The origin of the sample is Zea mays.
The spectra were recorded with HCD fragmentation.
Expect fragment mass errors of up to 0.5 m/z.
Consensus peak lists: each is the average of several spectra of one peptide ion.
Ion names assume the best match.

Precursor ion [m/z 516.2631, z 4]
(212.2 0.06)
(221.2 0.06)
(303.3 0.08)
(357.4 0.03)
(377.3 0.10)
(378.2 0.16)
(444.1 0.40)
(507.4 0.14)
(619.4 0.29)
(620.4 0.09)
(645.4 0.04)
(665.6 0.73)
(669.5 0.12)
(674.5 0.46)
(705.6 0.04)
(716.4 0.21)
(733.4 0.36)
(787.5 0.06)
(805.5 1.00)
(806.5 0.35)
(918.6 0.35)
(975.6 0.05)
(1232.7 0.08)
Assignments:
| m/z | ion |
|---|---|
| 303.3 | y_2 +RK |
| 674.5 | y_5 +EEL |
| 805.5 | y_6 +M |
| 918.6 | y_7 +I |
| 1232.7 | y_10 +ENA |
| 665.6 | y_11(2+) +P |
| 444.1 | y_11(3+) |
| 645.4 | y_16(3+) |
| 377.3 | b_3 +KTM[+15.9949] |
| 619.4 | b_5 +EI |
| 733.4 | b_6 +N |
| 787.5 | y_6-H2O |
| 212.2 | b_2-H2O |
| 716.4 | b_6-NH3 |
| 620.4 | b_5 M+1 |
| 806.5 | y_6 M+1 |
Suggested sequence: KTM[+15.9949]EINPENAIMEELRK
Estimated confidence: secure
Modified residues: oxidation on M3
Theoretical neutral mass: 2061.0235 Da
Explained intensity: 89%
Bonds covered: 9 of 16
Stretches of unproven order: T2-M3, E4-I5, E8-A10, E13-L15, R16-K17